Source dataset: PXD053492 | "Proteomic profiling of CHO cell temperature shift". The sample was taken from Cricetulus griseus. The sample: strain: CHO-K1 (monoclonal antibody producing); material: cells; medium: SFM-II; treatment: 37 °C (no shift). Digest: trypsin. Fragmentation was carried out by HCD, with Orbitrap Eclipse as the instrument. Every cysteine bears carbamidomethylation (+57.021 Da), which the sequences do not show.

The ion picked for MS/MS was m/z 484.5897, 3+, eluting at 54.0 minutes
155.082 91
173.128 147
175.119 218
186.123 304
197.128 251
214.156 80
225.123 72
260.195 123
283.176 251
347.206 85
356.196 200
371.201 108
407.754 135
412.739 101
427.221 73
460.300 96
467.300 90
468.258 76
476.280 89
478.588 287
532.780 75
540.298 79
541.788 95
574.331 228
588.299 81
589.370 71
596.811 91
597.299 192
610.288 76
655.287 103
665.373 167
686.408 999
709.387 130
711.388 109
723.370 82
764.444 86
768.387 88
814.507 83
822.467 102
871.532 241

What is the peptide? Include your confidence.
1) QLQEEIHNITAR - 0.99

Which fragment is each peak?
y1 = 175.12 | y3 = 347.21 | y5 = 574.33 | y6 = 711.39 | y6^2 = 356.20 | y7^2 = 412.74 | y9^2 = 541.79 | y8-H2O^2 = 468.26 | y9-H2O^2 = 532.78 | y10-H2O^2 = 596.81 | y10-NH3^2 = 597.30 | b2-NH3 = 225.12 | b5-H2O = 610.29 | b6-H2O = 723.37 | a2 = 214.16 | parent-H2O^3 = 478.59

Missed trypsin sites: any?
The peptide contains none.

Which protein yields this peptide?
GRIP and coiled-coil domain-containing protein 2 (Gcc2, A0A8C2MZJ5), residues 189 to 200.